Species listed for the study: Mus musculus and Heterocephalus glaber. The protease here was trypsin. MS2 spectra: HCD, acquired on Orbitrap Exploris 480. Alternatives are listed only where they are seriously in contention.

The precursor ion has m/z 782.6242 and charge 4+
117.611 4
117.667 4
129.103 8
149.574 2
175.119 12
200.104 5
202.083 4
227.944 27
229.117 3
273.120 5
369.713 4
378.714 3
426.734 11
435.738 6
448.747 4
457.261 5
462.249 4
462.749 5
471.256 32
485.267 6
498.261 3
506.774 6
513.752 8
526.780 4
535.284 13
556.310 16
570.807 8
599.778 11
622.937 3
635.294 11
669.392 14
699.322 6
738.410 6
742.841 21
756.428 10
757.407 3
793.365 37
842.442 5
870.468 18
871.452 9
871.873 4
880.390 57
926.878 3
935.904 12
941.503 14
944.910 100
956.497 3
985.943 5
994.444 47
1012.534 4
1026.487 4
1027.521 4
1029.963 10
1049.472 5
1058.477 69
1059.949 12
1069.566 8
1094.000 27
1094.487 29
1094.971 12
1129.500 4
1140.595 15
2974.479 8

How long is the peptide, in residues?
31 residues.

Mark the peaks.
y1 at 175.119; y9 at 1026.487; y9^2 at 513.752; y11^2 at 599.778; y12^2 at 635.294; y13^2 at 699.322; y14^2 at 742.841; y15^2 at 793.365; y16^2 at 880.390; y17^2 at 944.910; y18^2 at 994.444; y19^2 at 1029.963; y20^2 at 1058.477; y21^2 at 1094.000; y22^2 at 1129.500; b5 at 485.267; b6 at 556.310; b7 at 669.392; b8 at 756.428; b8^2 at 378.714; b9 at 870.468; b9^2 at 435.738; b10 at 941.503; b10^2 at 471.256; b11 at 1012.534; b11^2 at 506.774; b12 at 1069.566; b12^2 at 535.284; b13 at 1140.595; b13^2 at 570.807; y2-NH3 at 273.120; y16-NH3^2 at 871.873; y17-H2O^2 at 935.904; y18-NH3^2 at 985.943; y20-H2O^2 at 1049.472; b8-H2O at 738.410; b8-H2O^2 at 369.713; b9-H2O^2 at 426.734; b10-H2O^2 at 462.249; b10-NH3^2 at 462.749; b11-NH3^2 at 498.261; b12-NH3^2 at 526.780; internal QA at 200.104; internal SN at 202.083; internal VE at 229.117

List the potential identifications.
KVEGAALSNAAGAVEC(pam)TSQAGDRGSVSSYDR (strong)

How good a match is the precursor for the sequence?
The error is +1.3 ppm, given a calculated m/z of 782.6232.

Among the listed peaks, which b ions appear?
b5, b6, b7, b8, b9, b10, b11, b12 and b13.

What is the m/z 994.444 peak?
m/z 994.444 is y18^2: the last 18 residues (VECTSQAGDRGSVSSYDR), charge 2+.